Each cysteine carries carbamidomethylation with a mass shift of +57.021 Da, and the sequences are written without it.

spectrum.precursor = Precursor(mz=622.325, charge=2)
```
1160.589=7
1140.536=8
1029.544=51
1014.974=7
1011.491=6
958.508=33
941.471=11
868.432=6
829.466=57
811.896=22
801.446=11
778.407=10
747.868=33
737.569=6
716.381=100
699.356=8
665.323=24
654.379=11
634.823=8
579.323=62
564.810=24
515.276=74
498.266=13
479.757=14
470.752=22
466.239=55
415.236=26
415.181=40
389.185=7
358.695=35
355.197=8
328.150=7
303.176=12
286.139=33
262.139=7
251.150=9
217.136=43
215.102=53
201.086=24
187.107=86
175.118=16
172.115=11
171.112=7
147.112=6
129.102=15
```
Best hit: DVAELHLYQR
Conf.: 99%
Could also be: none
Modifications: none | Share of listed intensity explained: 78% | Neutral mass: 1242.635 Da | Stretches of unproven order: none
Fragment matches: VA internal at 171.112, y1 at 175.118, a2 at 187.107, AE internal at 201.086, b2 at 215.102, LH internal at 251.150, b3 at 286.139, y2 at 303.176, y5^2 at 358.695, b4 at 415.181, y6^2 at 415.236, y3 at 466.239, y7-H2O^2 at 470.752, y7^2 at 479.757, y8^2 at 515.276, y9^2 at 564.810, y4 at 579.323, b6 at 665.323, y5-NH3 at 699.356, y5 at 716.381, b7 at 778.407, y6 at 829.466, b8 at 941.471, y7 at 958.508, y8 at 1029.544

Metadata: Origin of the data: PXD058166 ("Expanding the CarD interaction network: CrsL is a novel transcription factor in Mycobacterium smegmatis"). Taxon: Mycolicibacterium smegmatis. Sample details: material: cells; genotype: wild type (untagged); time: stationary phase (24 h); medium: Middlebrook 7H9 with 0.2% glycerol and 0.05% Tween 80; extract: anti-FLAG immunoprecipitation eluate. Cleavage enzyme: trypsin. Tandem mass spectra were obtained on Orbitrap Fusion Lumos by means of HCD fragmentation.